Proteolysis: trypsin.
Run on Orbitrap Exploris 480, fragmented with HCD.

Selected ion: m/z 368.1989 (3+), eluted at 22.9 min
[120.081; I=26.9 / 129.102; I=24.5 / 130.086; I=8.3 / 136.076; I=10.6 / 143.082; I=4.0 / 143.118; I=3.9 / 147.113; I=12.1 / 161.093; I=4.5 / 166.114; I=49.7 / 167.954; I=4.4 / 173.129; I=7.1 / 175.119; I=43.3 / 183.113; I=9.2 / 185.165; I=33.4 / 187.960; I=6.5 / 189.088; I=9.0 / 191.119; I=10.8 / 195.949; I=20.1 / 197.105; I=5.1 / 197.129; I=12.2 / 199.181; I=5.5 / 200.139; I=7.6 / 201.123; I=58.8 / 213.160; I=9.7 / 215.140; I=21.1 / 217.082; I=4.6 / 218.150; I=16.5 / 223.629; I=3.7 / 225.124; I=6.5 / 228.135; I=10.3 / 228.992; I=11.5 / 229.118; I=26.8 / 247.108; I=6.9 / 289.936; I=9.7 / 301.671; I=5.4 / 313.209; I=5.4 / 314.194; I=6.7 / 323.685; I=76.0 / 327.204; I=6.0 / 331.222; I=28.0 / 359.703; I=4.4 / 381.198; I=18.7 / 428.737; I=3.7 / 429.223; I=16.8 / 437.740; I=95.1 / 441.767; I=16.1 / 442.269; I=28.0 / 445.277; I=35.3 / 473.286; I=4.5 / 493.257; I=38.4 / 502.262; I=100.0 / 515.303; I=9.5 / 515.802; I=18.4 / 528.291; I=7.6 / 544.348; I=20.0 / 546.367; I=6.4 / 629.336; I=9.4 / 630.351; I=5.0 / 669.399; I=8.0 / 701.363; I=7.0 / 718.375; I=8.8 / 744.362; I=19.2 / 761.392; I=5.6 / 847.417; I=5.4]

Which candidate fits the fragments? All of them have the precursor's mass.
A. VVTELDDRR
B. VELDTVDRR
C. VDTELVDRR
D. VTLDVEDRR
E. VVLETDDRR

B fits best. Ion matches (b and y): 5 for A, 10 for B, 5 for C, 6 for D and 5 for E.

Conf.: secure
Peak assignments: y2(2+) = 166.114, y1 = 175.119, int DT-CO = 189.088, a2 = 201.123, int DT = 217.082, y3(2+) = 223.629, b2 = 229.118, y2-H2O = 313.209, y2-NH3 = 314.194, y5(2+) = 323.685, y2 = 331.222, y6(2+) = 381.198, y7-H2O(2+) = 428.737, y3-NH3 = 429.223, y7(2+) = 437.740, y8-H2O(2+) = 493.257, y8(2+) = 502.262, y4-NH3 = 528.291, y5-NH3 = 629.336, y6-NH3 = 744.362, y6 = 761.392